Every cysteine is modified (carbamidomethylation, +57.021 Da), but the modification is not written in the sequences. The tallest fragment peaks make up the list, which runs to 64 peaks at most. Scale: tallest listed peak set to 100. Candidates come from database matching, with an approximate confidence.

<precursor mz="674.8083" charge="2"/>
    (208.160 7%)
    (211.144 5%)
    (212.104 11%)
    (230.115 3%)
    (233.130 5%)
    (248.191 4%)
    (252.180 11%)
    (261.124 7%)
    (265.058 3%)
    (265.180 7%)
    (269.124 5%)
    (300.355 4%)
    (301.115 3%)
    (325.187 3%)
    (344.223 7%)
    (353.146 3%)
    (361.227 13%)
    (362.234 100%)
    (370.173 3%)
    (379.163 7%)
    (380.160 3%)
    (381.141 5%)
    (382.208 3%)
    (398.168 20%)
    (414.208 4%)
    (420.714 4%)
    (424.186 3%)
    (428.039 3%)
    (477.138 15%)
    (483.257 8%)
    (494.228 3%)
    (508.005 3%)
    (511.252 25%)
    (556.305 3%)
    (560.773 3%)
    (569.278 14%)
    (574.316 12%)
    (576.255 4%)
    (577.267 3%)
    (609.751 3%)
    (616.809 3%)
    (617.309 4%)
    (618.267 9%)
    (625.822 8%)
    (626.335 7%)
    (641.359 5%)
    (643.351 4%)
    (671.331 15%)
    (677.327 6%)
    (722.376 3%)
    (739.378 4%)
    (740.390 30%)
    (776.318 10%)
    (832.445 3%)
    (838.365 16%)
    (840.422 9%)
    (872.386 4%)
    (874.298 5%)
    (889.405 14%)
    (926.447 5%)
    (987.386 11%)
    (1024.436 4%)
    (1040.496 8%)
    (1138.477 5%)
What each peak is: y2 +GK(+4) at 208.16, y3 +G at 265.18, y4 +P at 362.23, y6 +PD at 574.32, y8 +PS(ph) at 838.37, y10 +GE at 1024.44, y11 +N at 1138.48, y12++ +P at 618.27, b2 +LP at 211.14, b3 +N at 325.19, b4 +G at 382.21, b5 +E at 511.25, b9 at 987.39, y4-H2O at 344.22, y6-H2O at 556.31, y8-H3PO4 at 740.39, y10-H3PO4 at 926.45, y11-H3PO4 at 1040.50, y12-H3PO4++ at 569.28, y12-NH3++ at 609.75, b5-NH3 at 494.23, b7-H3PO4 at 677.33, b9-H3PO4 at 889.41, a5 at 483.26, precursor-H3PO4++ at 625.82, internal PN at 212.10, internal PS(ph) at 265.06, internal PNG at 269.12, internal NGE at 301.12, internal PNGE at 398.17, internal PDPGG at 424.19, internal PS(ph)PD at 477.14
Top hit: LPNGEPS(ph)PDPGGK(+4) [confident]
Modifications: phosphorylation on S7 and a SILAC label on K13; Elemental formula: C54H82[2H]4N15O23P; Calculated monoisotopic mass: 1347.6010 Da; Precursor mass error: +0.8 ppm; Intensity explained: 69%; Taxon: Homo sapiens; Neutral mass: 1347.602 Da

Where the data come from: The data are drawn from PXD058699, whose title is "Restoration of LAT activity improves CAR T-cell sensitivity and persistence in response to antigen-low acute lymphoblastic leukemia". Origin (species): Homo sapiens. Recorded for this sample: strain: Jurkat (CD22BBz CAR clone) co-incubated with NALM6; material: cells; time: 15 min co-incubation; extract: phosphopeptides (TiO2 and Fe-NTA enrichment); fraction: high pH fraction 6. Peptides were produced with trypsin as the protease. Run on Q Exactive HF-X, fragmented with HCD.